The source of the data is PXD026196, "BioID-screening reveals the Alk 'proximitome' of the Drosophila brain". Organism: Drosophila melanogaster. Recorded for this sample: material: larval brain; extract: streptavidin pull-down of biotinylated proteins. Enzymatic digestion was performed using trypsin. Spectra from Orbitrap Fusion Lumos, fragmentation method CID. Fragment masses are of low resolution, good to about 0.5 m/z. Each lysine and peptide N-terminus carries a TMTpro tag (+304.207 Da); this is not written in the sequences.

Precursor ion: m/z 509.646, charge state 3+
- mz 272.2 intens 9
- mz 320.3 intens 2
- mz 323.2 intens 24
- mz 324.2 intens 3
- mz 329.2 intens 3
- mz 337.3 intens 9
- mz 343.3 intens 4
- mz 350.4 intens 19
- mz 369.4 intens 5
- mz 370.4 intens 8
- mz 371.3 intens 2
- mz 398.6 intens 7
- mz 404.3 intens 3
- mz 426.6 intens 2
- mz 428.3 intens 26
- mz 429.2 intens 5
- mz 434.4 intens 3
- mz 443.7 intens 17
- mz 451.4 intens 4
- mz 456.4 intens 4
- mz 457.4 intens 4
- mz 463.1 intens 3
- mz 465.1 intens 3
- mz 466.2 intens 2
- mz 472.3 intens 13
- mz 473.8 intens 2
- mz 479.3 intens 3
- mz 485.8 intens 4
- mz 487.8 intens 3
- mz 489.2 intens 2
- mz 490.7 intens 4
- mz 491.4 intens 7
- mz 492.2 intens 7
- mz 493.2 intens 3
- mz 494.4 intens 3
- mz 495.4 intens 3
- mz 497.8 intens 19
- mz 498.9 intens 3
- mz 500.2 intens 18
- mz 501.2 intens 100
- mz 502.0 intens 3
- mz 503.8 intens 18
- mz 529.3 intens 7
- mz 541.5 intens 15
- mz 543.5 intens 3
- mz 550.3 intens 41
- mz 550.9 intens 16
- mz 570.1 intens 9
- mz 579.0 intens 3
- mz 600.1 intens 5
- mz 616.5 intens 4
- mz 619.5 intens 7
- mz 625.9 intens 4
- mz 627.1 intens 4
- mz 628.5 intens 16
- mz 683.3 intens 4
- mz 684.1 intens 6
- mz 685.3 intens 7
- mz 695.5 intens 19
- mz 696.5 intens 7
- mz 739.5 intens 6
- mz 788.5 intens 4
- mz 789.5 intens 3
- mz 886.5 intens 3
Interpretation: VLVDGPLTGVPR (0.90)
PTMs: only the fixed ones | Elemental formula: C63[13C]7H120N16[15N]2O19 | Calculated monoisotopic mass: 1525.9153 Da | Explained intensity: 35% | Backbone bonds with an ion: 7 of 11 | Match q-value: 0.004 | Observed mass: 1525.916 Da | Order not fixed by the main ion series: L2-V3, D4-G5, G9-V10, P11-R12
Fragment annotation:
550.3 → b8++
428.3 → y4
500.2 → b7++
503.8 → prec-H2O+++
443.7 → b6++
628.5 → b10++
541.5 → b8-H2O++
272.2 → y2
570.1 → b9-H2O++
529.3 → y5
739.5 → y7
429.2 → y4 13C
616.5 → b3
788.5 → b5
789.5 → b5 13C
404.3 → b1